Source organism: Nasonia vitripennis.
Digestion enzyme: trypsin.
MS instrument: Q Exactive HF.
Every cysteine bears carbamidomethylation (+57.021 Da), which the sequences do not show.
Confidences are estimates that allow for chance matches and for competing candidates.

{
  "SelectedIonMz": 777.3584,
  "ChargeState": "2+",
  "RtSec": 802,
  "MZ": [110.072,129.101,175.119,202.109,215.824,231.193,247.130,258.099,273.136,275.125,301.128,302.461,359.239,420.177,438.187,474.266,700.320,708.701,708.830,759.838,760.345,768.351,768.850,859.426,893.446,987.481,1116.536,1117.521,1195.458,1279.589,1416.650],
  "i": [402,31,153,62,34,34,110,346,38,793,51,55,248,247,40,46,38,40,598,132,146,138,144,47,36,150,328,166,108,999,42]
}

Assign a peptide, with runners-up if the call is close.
{"HHYEQQQEDIAR": 0.99}

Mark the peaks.
y10+ 1279.589; b2+ 275.125; y11++ 708.830; imm H 110.072; y9+ 1116.536; y3+ 359.239; b3-H2O+ 420.177; y1+ 175.119; y8+ 987.481; precursor-NH3++ 768.850; precursor-H2O++ 768.351; a2+ 247.130; internal-HY 301.128; y7+ 859.426; y4+ 474.266; y11+ 1416.650; b3+ 438.187; internal-HY-CO 273.136; y11-NH3++ 700.320